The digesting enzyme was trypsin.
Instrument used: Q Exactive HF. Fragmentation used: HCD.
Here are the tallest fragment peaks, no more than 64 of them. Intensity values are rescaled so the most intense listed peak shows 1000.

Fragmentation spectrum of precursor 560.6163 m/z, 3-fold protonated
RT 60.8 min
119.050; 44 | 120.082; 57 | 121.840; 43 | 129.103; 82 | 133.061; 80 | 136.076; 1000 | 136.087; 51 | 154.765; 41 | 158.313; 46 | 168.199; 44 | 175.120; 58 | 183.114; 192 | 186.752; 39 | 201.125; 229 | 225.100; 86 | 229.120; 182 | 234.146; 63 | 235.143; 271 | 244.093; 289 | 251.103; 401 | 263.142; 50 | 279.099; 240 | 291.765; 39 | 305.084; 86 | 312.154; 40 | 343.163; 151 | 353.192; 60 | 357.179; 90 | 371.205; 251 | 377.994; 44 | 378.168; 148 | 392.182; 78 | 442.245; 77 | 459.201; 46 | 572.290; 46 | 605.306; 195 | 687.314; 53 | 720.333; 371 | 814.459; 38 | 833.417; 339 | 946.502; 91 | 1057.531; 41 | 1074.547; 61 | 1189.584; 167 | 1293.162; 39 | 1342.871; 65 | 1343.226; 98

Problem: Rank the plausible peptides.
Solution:
* LDYVDQILDYAHSK | secure, 99%

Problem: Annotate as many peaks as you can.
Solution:
y1-H2O	129.103
Imm-Y	136.076
a2	201.125
int HS	225.100
b2	229.120
y2	234.146
int YV-CO	235.143
int DQ	244.093
int DY-CO	251.103
int YV	263.142
int DY	279.099
int VDQ	343.163
y3-H2O	353.192
int DQI	357.179
y3	371.205
int DYV	378.168
b3	392.182
y4	442.245
int YAHS	459.201
y5	605.306
y6	720.333
y7	833.417
y8	946.502
b9-H2O	1057.531
y10	1189.584

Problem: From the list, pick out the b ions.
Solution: b2 and b3.

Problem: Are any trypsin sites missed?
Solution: None.

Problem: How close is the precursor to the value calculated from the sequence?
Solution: The calculated m/z comes out at 560.6140, for an error of +4.1 ppm.